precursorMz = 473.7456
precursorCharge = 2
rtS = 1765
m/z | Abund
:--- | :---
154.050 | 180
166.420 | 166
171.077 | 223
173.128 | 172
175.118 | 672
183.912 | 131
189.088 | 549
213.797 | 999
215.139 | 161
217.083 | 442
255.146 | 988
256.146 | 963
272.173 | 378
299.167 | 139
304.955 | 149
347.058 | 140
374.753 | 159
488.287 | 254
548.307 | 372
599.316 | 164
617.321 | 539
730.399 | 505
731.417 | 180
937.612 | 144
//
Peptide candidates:
#1 SEIEEALR - 99%
Theoretical neutral mass: 945.4767 Da
Precursor mass error: -0.1 ppm
Source protein: Fructose-bisphosphate aldolase (fba, P9WQA3)
Organism: Mycobacterium tuberculosis
Precursor neutral mass: 945.477 Da
Stretches of unproven order: S1-E2, E5-L7
Assignments: y1 = 175.118; a2 = 189.088; b2 = 217.083; y4 = 488.287; y5-H2O = 599.316; y5 = 617.321; y6 = 730.399

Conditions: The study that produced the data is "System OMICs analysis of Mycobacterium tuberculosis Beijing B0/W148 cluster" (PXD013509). Sample species: Mycobacterium tuberculosis. Conditions of this sample: material: cells; medium: Middlebrook 7H9 with OADC; extract: whole-cell lysate, in-gel trypsin digest. Digestion of the proteins employed trypsin. Measured on Q Exactive.